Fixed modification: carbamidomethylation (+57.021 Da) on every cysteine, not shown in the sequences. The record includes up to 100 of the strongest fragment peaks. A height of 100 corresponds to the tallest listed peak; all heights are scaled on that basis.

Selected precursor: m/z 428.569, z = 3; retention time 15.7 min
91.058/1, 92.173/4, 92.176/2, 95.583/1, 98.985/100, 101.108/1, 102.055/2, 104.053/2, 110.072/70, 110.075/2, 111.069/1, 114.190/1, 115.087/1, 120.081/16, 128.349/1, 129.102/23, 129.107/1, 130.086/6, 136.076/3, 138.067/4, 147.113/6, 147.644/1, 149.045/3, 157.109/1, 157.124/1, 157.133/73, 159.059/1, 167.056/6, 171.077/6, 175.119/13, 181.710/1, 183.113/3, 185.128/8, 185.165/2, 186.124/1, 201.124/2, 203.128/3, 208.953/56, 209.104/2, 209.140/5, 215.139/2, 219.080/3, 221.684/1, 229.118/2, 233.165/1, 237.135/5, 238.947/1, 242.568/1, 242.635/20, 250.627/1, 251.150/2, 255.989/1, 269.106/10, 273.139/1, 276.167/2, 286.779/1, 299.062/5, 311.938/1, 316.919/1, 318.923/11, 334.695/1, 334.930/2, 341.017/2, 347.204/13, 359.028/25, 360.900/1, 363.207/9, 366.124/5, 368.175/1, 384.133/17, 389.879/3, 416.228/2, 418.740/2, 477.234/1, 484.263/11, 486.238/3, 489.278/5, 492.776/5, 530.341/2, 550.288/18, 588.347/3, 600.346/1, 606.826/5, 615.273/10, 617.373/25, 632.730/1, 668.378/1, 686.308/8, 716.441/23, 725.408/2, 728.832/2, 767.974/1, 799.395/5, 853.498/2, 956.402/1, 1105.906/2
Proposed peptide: AIDMHVSNLRK
Assignment confidence: 99%
Other contenders: none
PTMs: none | Elemental formula: C54H94N18O16S | Share of listed intensity explained: 41% | Bond coverage: 8 of 10 | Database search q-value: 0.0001 | Protein match: Transcriptional regulator, CpxR (cpxR, B6EN63) | Residues: 192-202 | Organism: Aliivibrio salmonicida
Interpreted peaks:
mz,ion
157.133,a_2
110.072,immonium H
617.373,y_5
129.102,y_1-18
716.441,y_6
550.288,y_9^2
384.133,int DMH
484.263,y_8-17^2
185.128,b_2
147.113,y_1
130.086,y_1-17
606.826,y_10^2
492.776,y_8^2
853.498,y_7
530.341,y_4
104.053,immonium M
418.740,y_7-17^2
600.346,y_5-17
368.175,int MHV
101.108,immonium K
Probable second peptide in the scan: DRVEDALHATR/3 at m/z 428.22, with y_1 175.119, y_2 276.167, y_3 347.204, b_5 615.273, b_6 686.308, b_7 799.395

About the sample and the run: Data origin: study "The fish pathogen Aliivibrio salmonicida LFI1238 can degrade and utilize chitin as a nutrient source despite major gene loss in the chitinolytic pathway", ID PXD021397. Taxon: Aliivibrio salmonicida LFI1238. Experimental condition: strain: LFI1238; medium: minimal medium with 1% beta-chitin as sole carbon source; time: mid-exponential phase. Digest: trypsin. The spectra come from Q Exactive, and fragmentation was by HCD.